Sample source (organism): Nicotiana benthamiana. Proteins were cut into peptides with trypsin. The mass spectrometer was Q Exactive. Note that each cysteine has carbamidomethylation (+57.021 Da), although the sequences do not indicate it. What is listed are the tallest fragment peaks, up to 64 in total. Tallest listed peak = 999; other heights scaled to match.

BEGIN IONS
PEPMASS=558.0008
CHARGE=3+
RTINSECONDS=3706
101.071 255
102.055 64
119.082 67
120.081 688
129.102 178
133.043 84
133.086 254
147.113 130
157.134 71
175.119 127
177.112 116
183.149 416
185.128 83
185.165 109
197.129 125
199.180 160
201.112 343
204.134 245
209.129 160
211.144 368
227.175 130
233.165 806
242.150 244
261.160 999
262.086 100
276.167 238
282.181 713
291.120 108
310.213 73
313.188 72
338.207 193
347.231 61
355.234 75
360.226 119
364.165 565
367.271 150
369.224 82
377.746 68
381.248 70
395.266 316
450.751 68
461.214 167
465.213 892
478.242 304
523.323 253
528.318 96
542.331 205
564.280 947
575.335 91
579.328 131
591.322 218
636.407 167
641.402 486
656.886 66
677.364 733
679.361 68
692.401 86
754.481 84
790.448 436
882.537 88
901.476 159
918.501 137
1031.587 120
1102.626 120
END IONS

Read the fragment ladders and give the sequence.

Charge 3+ and m/z 558.0008 put the neutral mass of the precursor at 1670.981 Da.

y series | from C-terminus | start H2O + H+ (19.018):
y1 147.113: +128.095 = K
y2 204.134: +57.021 = G
y3 364.165: +160.031 = C(+57.02)
y4 465.213: +101.048 = T
y5 564.280: +99.067 = V
y6 677.364: +113.084 = L/I
y7 790.448: +113.084 = L/I
y8 918.501: +128.053 = Q
y9 1031.587: +113.086 = L/I
y10 1102.626: +71.039 = A
Taking the last y ion from MH+ leaves 569.36 = an unassigned stretch

Series: b; read from: N-terminus; start: a proton (1.007):
b2 261.160: +260.153 = tentatively F + L/I, order unknown
b3 360.226: +99.066 = V
b 641.402: +281.176 = an unassigned stretch
b 754.481: +113.079 = L/I
b 882.537: +128.056 = Q

Given the precursor mass, the b ion at 360.226 and the y ion at 1102.626 break bonds that are 210.14 apart: tentatively L/I + P, order unknown

Partial sequence: (260.153 Da)V(210.14 Da)ALQLLVTCGK. I and L are not distinguished.

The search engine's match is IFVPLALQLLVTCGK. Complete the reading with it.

260.153: IF, 260.152 by calculation
210.14: PL, 210.137 by calculation
Whole peptide: calculated 1670.979 Da, measured 1670.981.

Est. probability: 99%
Ions assigned:
- 101.071: imm. Q
- 120.081: imm. F
- 129.102: y(1)-H2O
- 133.043: imm. C(cam)
- 147.113: y(1)
- 157.134: int LA-CO
- 183.149: int PL-CO
- 185.128: int LA
- 197.129: int VP
- 199.180: int LL-CO
- 204.134: y(2)
- 211.144: int PL
- 227.175: int LL
- 233.165: a(2)
- 242.150: int LQ
- 261.160: b(2)
- 262.086: int TC
- 282.181: int PLA
- 310.213: int VPL
- 313.188: int ALQ
- 355.234: int LQL
- 360.226: b(3)
- 364.165: y(3)
- 381.248: int VPLA
- 395.266: int PLAL
- 450.751: y(8)-H2O^2
- 465.213: y(4)
- 523.323: int PLALQ
- 564.280: y(5)
- 636.407: int PLALQL
- 641.402: b(6)
- 656.886: y(12)^2
- 677.364: y(6)
- 754.481: b(7)
- 790.448: y(7)
- 882.537: b(8)
- 901.476: y(8)-NH3
- 918.501: y(8)
- 1031.587: y(9)
- 1102.626: y(10)